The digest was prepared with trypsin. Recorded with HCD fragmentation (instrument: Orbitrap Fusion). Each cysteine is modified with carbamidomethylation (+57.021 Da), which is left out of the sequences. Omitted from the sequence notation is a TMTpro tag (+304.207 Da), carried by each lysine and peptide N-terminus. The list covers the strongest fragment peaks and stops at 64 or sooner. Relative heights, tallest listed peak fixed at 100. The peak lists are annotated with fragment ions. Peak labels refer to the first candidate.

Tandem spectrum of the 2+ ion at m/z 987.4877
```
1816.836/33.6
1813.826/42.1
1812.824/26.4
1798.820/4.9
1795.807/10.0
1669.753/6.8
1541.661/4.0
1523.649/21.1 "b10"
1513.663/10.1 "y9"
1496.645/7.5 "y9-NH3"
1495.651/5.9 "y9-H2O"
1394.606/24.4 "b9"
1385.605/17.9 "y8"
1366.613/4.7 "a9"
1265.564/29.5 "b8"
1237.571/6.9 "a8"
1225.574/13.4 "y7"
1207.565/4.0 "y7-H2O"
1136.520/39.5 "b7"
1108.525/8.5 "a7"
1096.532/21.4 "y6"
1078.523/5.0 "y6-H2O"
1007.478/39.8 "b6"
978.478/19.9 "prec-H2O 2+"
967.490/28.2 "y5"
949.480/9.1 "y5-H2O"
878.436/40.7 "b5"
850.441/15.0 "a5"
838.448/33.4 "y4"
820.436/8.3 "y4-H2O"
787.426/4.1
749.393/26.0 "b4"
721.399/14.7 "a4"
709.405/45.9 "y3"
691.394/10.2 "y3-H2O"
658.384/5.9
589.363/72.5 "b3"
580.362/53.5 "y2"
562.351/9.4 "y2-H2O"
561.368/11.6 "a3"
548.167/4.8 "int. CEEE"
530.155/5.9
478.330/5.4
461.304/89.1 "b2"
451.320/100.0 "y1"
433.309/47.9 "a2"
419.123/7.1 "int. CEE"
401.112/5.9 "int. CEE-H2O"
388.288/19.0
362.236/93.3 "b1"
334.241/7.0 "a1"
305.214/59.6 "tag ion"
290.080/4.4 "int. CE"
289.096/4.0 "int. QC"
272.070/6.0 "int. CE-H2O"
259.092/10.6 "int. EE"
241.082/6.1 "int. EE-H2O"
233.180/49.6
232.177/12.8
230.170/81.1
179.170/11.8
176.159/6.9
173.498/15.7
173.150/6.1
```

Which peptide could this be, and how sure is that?
GVQCEEEEEEK (99%)